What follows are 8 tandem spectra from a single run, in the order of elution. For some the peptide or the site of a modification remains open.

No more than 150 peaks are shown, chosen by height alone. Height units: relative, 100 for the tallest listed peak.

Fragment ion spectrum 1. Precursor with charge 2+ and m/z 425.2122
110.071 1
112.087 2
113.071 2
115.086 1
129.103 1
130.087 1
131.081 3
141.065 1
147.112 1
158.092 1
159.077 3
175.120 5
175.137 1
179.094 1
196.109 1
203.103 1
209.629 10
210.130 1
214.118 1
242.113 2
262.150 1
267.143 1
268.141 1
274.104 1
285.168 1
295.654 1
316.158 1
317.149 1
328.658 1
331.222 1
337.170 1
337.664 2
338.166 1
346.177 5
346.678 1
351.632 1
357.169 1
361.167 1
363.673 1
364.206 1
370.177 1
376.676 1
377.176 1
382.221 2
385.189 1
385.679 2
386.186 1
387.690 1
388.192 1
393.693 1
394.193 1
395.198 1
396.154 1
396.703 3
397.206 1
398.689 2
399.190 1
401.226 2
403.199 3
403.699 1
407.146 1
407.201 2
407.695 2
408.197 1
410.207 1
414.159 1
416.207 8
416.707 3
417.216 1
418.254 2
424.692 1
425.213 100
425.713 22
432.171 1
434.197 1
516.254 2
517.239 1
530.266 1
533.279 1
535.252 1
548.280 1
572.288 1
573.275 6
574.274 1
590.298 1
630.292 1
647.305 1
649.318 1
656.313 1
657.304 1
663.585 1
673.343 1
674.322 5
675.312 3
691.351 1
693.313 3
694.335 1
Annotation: immonium R-NH3 = 112.087, a2 = 131.081, b2-H2O = 141.065, y1-NH3 = 158.092, b2 = 159.077, y1 = 175.120, internal TT = 203.103, b3-H2O = 242.113, y4++ = 267.143, internal TGD = 274.104, y5++ = 295.654, b4 = 317.149, y2 = 331.222, y6-H2O++ = 337.170, y6-NH3++ = 337.664, y6-NH3++ M+1 = 338.166, y6++ = 346.177, y6++ M+1 = 346.678, y7++ = 396.703, y7++ M+1 = 397.206, y3-NH3 = 401.226, b5-H2O = 414.159, precursor-H2O++ = 416.207, precursor-H2O++ M+1 = 416.707, y3 = 418.254, precursor++ = 425.213, precursor++ M+1 = 425.713, b5 = 432.171, y4-NH3 = 516.254, y4 = 533.279, y5-H2O = 572.288, y5-NH3 = 573.275, y5-NH3 M+1 = 574.274, y5 = 590.298, b7-H2O = 657.304, y6-H2O = 673.343, y6-NH3 = 674.322, b7 = 675.312, y6 = 691.351
Leading candidate: GTTGDSRR
Probability: 0.99
Bond coverage: 7 of 7; From protein: Glycosyl hydrolase (Amuc_1120, B2UR61); Order not fixed by the main ion series: none

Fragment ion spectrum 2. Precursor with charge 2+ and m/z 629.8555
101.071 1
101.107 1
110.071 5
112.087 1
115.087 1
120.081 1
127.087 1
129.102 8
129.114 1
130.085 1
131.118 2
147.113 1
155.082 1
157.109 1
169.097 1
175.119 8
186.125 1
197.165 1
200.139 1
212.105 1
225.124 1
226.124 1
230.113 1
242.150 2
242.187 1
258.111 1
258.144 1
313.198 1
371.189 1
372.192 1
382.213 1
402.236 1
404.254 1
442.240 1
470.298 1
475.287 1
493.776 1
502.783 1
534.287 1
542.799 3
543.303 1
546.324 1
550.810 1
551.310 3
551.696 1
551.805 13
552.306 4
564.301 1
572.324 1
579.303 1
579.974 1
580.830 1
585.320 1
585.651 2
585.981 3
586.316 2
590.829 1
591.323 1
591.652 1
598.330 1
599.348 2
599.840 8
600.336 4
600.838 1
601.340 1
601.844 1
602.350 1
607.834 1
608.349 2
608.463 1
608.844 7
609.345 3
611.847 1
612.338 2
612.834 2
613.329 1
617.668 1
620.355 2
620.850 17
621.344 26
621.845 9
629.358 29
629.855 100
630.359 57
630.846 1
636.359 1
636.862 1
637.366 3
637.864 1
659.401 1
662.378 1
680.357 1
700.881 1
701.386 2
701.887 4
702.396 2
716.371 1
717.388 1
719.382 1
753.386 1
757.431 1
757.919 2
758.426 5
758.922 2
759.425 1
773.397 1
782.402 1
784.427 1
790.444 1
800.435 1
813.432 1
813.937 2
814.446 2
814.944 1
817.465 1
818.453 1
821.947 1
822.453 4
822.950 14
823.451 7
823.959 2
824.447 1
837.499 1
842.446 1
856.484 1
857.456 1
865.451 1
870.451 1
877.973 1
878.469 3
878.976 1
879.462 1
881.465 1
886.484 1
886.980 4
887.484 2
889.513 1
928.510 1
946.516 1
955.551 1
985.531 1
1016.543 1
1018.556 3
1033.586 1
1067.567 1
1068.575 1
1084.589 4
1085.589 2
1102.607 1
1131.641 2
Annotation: immonium R-NH3 = 112.087, immonium F = 120.081, a2 = 129.102, immonium R = 129.114, y1-H2O = 157.109, y1 = 175.119, b3 = 313.198, b4 = 442.240, b9-NH3++ = 534.287, b9++ = 542.799, b9++ M+1 = 543.303, y8++ = 551.805, y8++ M+1 = 552.306, precursor-H2O++ = 620.850, precursor-NH3++ = 621.344, precursor-NH3++ M+1 = 621.845, precursor++ = 629.855, precursor++ M+1 = 630.359, y6-NH3 = 800.435, y6 = 817.465, y7-H2O = 928.510, y7 = 946.516, b8 = 955.551, b9-NH3 = 1067.567, b9-NH3 M+1 = 1068.575, b9 = 1084.589, b9 M+1 = 1085.589, y8 = 1102.607
Leading candidate: VGREPFRLER
Probability: 0.99
Bond coverage: 5 of 9; From protein: Glycosyl transferase family 9 (Amuc_0755, B2UQ56); Order not fixed by the main ion series: V1-G2, P5-L8
Looks chimeric with: KLEVMIAAKEK [z=2] - y1 = 147.113, b2 = 242.187, b4 = 470.298, y4 = 475.287, y5 = 546.324, b5 = 601.340, y7 = 790.444, y8 = 889.513, y9 = 1018.556, y10 = 1131.641

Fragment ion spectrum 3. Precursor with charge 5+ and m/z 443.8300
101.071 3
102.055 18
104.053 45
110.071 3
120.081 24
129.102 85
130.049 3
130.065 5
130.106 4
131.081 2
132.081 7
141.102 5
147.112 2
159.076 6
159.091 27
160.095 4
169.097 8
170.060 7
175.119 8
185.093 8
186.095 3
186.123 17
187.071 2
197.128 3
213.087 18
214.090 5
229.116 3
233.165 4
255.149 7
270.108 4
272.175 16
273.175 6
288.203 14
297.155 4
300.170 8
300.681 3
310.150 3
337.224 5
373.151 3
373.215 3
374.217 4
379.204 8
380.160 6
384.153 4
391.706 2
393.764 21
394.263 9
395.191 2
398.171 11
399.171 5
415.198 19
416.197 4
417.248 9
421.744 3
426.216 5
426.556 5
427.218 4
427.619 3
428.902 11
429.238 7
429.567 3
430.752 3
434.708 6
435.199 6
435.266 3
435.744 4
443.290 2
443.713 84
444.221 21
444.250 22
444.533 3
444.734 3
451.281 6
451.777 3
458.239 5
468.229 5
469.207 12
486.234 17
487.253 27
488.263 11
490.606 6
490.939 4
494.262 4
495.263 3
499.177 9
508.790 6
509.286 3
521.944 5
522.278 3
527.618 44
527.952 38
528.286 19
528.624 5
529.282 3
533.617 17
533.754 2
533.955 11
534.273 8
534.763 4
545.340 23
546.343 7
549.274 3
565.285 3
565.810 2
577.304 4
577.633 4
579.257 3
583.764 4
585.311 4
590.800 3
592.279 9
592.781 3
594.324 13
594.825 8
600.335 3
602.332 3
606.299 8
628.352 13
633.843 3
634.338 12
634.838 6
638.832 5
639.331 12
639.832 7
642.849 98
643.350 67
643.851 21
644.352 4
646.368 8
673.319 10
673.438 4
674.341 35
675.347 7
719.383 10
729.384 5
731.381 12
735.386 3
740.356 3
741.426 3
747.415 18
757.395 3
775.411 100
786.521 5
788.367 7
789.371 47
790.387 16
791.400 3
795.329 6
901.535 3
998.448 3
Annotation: immonium E = 102.055, immonium M = 104.053, immonium W = 159.091, immonium W M+1 = 160.095, y1 = 175.119, a2 = 272.175, y4++ = 273.175, y2 = 288.203, b2 = 300.170, y5++ = 337.224, internal PGND = 384.153, y6++ = 393.764, y6++ M+1 = 394.263, b3 = 415.198, y3 = 417.248, y11+++ = 428.902, y11+++ M+1 = 429.238, y7++ = 451.281, a4 = 458.239, b4-H2O = 468.229, b4 = 486.234, y13+++ = 490.606, y13+++ M+1 = 490.939, internal PGNDD = 499.177, y8++ = 508.790, y14+++ = 533.617, y14+++ M+1 = 533.955, y4 = 545.340, y4 M+1 = 546.343, y9++ = 565.810, y15+++ = 577.304, y10-H2O++ = 585.311, y10++ = 594.324, y10++ M+1 = 594.825, y11-H2O++ = 633.843, y11-NH3++ = 634.338, y11-NH3++ M+1 = 634.838, y17+++ = 639.331, y11++ = 642.849, y11++ M+1 = 643.350, y11++ M+2 = 643.851, y11++ M+3 = 644.352, y5 = 673.438, y6 = 786.521, y7 = 901.535
Leading candidate: WLDAMEGKPGNDDLKKELR
Probability: 0.99
Bond coverage: 16 of 18; From protein: PA14 domain-containing protein (Amuc_1246, B2URI6); Order not fixed by the main ion series: W1-L2, G7-K8

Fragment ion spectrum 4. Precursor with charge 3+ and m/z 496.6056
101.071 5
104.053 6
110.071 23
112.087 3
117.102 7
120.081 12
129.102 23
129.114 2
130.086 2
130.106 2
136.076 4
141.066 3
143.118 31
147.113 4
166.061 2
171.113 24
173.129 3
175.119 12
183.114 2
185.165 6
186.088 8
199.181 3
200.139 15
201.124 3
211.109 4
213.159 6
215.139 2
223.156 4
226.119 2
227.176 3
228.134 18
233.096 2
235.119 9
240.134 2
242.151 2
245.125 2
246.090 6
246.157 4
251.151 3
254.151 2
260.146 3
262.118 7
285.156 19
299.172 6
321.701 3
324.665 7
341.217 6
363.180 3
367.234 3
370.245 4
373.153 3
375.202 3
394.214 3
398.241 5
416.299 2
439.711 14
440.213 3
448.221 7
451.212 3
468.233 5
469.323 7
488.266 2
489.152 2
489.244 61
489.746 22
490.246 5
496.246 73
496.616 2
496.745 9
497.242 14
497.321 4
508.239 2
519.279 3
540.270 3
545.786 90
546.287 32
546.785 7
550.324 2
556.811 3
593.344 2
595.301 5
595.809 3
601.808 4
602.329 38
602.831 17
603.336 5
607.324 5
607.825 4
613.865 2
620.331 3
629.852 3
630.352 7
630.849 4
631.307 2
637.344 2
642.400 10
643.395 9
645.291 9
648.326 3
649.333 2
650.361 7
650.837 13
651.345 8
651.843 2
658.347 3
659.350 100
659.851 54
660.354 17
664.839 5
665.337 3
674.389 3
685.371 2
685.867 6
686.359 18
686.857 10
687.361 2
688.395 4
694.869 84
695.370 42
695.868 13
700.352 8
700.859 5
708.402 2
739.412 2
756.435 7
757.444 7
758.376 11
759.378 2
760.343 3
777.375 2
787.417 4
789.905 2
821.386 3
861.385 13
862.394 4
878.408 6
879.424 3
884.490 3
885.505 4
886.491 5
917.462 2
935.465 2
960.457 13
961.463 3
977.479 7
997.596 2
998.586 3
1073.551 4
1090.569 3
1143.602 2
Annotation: immonium M = 104.053, immonium R-NH3 = 112.087, immonium R = 129.114, a2 = 143.118, b2 = 171.113, internal VT-CO = 173.129, y1 = 175.119, internal VT-H2O = 183.114, internal IV-CO = 185.165, internal AN = 186.088, internal LI-CO = 199.181, internal NL-CO = 200.139, internal VT = 201.124, internal IV = 213.159, internal LI = 227.176, internal NL = 228.134, y4++ = 260.146, b3 = 285.156, internal ANL = 299.172, y5++ = 324.665, internal NLI = 341.217, y3 = 363.180, a4 = 370.245, b4 = 398.241, y7++ = 439.711, y7++ M+1 = 440.213, y8++ = 489.244, y8++ M+1 = 489.746, y8++ M+2 = 490.246, y4 = 519.279, y9++ = 545.786, y9++ M+1 = 546.287, y9++ M+2 = 546.785, y10++ = 602.329, y10++ M+1 = 602.831, y10++ M+2 = 603.336, b11-NH3++ = 620.331, y5 = 648.326, y5 M+1 = 649.333, y11-NH3++ = 650.837, y11-NH3++ M+1 = 651.345, y11-NH3++ M+2 = 651.843, y11++ = 659.350, y11++ M+1 = 659.851, y11++ M+2 = 660.354, y12-H2O++ = 685.867, y12-NH3++ = 686.359, y12-NH3++ M+1 = 686.857, y12-NH3++ M+2 = 687.361, y12++ = 694.869, y12++ M+1 = 695.370, y12++ M+2 = 695.868, y6-NH3 = 760.343, y6 = 777.375, y7-NH3 = 861.385, y7-NH3 M+1 = 862.394, y7 = 878.408, y8-NH3 = 960.457, y8-NH3 M+1 = 961.463, y8 = 977.479, y9-NH3 = 1073.551, y9 = 1090.569
Leading candidate: VANLIVTEERMGR
Probability: 0.99
Bond coverage: 11 of 12; From protein: Uncharacterized protein (Amuc_2075, B2UPB3); Order not fixed by the main ion series: M11-G12

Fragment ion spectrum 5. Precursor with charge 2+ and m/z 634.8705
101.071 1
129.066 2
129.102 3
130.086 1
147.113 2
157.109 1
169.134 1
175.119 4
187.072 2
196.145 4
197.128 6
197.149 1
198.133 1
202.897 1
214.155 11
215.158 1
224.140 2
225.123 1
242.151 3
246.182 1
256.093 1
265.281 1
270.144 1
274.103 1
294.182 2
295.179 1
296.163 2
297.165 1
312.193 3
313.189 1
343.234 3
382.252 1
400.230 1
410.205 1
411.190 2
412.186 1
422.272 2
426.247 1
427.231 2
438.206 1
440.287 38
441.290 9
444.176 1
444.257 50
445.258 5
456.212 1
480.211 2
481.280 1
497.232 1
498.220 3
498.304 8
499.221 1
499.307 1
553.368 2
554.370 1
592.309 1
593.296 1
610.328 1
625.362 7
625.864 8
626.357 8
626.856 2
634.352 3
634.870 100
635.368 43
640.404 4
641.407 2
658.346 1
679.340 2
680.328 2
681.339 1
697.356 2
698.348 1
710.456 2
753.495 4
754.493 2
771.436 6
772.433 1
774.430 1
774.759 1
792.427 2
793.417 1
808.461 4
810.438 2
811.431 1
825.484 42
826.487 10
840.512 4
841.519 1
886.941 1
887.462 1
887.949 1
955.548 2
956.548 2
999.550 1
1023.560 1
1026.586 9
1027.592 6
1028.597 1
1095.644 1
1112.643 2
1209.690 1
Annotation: y1-H2O = 157.109, y1 = 175.119, internal PTA = 270.144, y4-H2O = 426.247, y4-NH3 = 427.231, y4 = 444.257, y4 M+1 = 445.258, b4-NH3 = 481.280, b4 = 498.304, b4 M+1 = 499.307, precursor-H2O++ = 625.864, precursor-NH3++ = 626.357, precursor-NH3++ M+1 = 626.856, precursor++ = 634.870, precursor++ M+1 = 635.368, y6 = 658.346, b6 = 710.456, y7 = 771.436, y7 M+1 = 772.433, b7-NH3 = 808.461, b7 = 825.484, b7 M+1 = 826.487, y9 = 999.550
Leading candidate: RLLDIVDPTAR
Probability: 0.98
Bond coverage: 6 of 10; From protein: Small ribosomal subunit protein uS10 (rpsJ, B2UMU1); Order not fixed by the main ion series: R1-L2, L3-D4, P8-A10
Looks chimeric with: QIADSLSIPPVK [z=2] - y1 = 147.113, b2 = 242.151, y2 = 246.182, b3 = 313.189, y3 = 343.234, y4 = 440.287, y5 = 553.368, y6 = 640.404, y9 = 955.548, y10 = 1026.586

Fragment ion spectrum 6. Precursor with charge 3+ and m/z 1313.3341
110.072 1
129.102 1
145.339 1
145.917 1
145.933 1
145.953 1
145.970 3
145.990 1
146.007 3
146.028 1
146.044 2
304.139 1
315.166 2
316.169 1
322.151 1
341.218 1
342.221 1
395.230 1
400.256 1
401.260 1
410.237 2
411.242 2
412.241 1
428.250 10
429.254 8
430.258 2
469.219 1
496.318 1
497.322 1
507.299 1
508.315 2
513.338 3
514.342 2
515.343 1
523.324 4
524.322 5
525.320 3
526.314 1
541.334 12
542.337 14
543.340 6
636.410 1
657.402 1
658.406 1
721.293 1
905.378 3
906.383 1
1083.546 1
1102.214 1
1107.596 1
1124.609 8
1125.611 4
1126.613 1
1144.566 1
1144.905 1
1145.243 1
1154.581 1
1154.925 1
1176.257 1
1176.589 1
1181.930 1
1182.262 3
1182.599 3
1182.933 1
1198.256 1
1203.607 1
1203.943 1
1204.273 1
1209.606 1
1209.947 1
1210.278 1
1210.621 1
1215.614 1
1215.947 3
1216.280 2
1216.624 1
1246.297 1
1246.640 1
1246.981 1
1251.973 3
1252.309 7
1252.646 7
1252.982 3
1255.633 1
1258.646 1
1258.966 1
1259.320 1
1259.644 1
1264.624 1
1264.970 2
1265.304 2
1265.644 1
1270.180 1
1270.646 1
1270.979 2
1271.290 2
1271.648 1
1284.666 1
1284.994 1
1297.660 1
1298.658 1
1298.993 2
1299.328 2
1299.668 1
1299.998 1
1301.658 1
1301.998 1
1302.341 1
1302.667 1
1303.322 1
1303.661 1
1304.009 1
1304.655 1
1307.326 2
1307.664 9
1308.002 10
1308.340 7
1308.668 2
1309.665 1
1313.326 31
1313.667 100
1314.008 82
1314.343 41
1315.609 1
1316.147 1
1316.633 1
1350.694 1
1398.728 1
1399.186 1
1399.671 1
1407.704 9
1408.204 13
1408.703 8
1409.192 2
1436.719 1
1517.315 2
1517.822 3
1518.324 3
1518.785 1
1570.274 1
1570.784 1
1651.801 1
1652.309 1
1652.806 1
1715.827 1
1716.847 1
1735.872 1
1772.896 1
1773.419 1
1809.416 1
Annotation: immonium H = 110.072, y1-H2O = 129.102, b3-H2O = 304.139, b3 = 322.151, y3 = 395.230, b4 = 469.219, y4 = 508.315, y5 = 636.410, b8 = 905.378, b8 M+1 = 906.383, y10-NH3 = 1107.596, y10 = 1124.609, y10 M+1 = 1125.611, y10 M+2 = 1126.613, y33+++ = 1251.973, y33+++ M+1 = 1252.309, y33+++ M+2 = 1252.646, y33+++ M+3 = 1252.982, precursor-H2O+++ = 1307.326, precursor-NH3+++ = 1307.664, precursor-NH3+++ M+1 = 1308.002, precursor-NH3+++ M+2 = 1308.340, precursor-NH3+++ M+3 = 1308.668, b25-NH3++ = 1399.186, b25++ = 1407.704, b25++ M+1 = 1408.204, b25++ M+2 = 1408.703, y27++ = 1517.315, y27++ M+1 = 1517.822, y27++ M+2 = 1518.324, b29++ = 1570.274, b29++ M+1 = 1570.784, b30++ = 1651.801, b30++ M+1 = 1652.309, b30++ M+2 = 1652.806
Leading candidate: SPHFTGYDLRPELTPTRVNVSSMLDGPGNYKITFK
Probability: 0.90
Bond coverage: 9 of 34; From protein: Glycosyl hydrolase family 98 putative carbohydrate-binding module domain-containing protein (Amuc_0026, B2UL84); Order not fixed by the main ion series: S1-P2, T5-D8, L9-D25, G26-N29, T33-K35

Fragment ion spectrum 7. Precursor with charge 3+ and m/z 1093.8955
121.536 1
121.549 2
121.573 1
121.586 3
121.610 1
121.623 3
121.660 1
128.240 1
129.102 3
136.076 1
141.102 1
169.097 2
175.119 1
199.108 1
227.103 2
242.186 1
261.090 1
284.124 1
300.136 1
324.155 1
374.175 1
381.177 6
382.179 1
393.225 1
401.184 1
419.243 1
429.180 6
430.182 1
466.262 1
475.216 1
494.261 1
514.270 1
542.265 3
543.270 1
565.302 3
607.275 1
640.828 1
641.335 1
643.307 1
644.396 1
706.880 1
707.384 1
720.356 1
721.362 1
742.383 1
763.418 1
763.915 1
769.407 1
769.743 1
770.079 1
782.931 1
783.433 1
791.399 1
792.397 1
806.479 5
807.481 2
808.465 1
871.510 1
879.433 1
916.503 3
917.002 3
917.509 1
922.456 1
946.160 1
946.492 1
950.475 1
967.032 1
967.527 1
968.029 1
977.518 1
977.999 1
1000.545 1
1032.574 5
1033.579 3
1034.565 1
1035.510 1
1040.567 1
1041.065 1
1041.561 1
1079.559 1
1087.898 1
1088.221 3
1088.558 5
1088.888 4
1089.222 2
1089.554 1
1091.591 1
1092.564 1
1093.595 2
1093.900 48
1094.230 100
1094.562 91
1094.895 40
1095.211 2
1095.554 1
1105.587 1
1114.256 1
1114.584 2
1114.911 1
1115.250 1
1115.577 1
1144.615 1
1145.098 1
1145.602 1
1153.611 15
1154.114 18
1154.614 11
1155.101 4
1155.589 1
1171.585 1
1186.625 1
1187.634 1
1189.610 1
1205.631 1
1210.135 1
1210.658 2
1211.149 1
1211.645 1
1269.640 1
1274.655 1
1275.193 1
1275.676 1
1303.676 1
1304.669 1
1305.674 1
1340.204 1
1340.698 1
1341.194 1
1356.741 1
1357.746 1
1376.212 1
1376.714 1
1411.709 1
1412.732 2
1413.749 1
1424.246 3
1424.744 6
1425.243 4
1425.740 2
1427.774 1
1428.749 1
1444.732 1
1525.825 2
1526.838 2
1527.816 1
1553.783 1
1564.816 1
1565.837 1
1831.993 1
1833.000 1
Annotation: y1 = 175.119, y3 = 393.225, y10++ = 640.828, y10++ M+1 = 641.335, y12++ = 769.407, y7-NH3 = 879.433, y8-H2O = 1034.565, precursor-H2O+++ = 1087.898, precursor-NH3+++ = 1088.221, precursor-NH3+++ M+1 = 1088.558, precursor-NH3+++ M+2 = 1088.888, precursor-NH3+++ M+3 = 1089.222, b12 = 1153.611, b12 M+1 = 1154.614, b14 = 1411.709
Leading candidate: GGSLENAVVIRGEELMSKEPMRFINEFAR
Probability: 0.60
Looks chimeric with: KLPPEAAVPEPPADIPAMEIPEFTPAVHAGLWENLPKPFR [z=4] - b2 = 242.186, b8 = 806.479, y7 = 871.510, b10 = 1032.574, y11 = 1356.741, b14 = 1412.732, y12 = 1427.774, b15 = 1525.825, y16 = 1831.993

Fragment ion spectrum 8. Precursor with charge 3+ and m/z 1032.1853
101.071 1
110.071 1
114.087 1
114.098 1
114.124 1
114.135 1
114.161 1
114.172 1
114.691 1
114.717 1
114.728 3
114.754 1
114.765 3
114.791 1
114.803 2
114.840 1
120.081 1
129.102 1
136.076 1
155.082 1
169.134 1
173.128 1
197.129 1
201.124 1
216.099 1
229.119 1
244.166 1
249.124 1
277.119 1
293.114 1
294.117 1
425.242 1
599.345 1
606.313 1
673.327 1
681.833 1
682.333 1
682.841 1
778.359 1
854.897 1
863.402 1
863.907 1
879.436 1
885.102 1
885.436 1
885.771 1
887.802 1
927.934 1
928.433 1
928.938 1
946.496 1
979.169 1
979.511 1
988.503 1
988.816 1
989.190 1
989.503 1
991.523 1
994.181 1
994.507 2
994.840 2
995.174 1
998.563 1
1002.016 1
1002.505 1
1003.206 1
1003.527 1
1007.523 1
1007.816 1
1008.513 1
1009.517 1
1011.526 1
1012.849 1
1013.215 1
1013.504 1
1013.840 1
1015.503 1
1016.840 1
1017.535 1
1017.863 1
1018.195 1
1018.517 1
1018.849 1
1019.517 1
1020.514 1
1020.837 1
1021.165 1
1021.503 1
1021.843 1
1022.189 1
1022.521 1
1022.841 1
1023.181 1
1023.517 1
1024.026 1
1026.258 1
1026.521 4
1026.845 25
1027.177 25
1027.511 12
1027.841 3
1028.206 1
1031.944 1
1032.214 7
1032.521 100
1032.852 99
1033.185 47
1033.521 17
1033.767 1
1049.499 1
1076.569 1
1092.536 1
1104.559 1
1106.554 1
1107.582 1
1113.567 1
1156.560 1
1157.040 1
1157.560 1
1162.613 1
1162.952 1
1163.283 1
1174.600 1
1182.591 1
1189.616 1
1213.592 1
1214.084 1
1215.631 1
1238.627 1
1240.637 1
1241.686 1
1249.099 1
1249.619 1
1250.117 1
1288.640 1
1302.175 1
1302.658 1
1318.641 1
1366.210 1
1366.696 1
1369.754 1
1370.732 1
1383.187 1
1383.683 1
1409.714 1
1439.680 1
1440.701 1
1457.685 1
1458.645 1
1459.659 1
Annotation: immonium Q = 101.071, immonium F = 120.081, immonium Y = 136.076, a2 = 173.128, b2 = 201.124, b4-H2O = 425.242, b5 = 599.345, y11-NH3++ = 673.327, y11++ = 681.833, y11++ M+1 = 682.333, y11++ M+2 = 682.841, y14-NH3++ = 854.897, y14++ = 863.402, y14++ M+1 = 863.907, y15++ = 927.934, y15++ M+1 = 928.433, y15++ M+2 = 928.938, b9 = 998.563, b17++ = 1002.016, precursor-NH3+++ = 1026.521, y9 = 1092.536, b12 = 1369.754
Leading candidate: SILERALSQLEEAYENRGFRQQQSQN
Probability: 0.60

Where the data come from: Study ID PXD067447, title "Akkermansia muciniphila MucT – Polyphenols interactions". The sample was prepared from Akkermansia muciniphila ATCC BAA-835. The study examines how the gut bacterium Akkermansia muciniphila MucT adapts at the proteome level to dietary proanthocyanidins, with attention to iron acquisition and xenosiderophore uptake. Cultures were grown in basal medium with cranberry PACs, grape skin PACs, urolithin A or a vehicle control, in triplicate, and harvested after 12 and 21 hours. The sample: strain: MucT (ATCC BAA-835); material: cells; medium: basal medium; treatment: vehicle control; time: 21 h. Enzymatic digestion was performed using trypsin. Spectra from Orbitrap Exploris 480, fragmentation method HCD.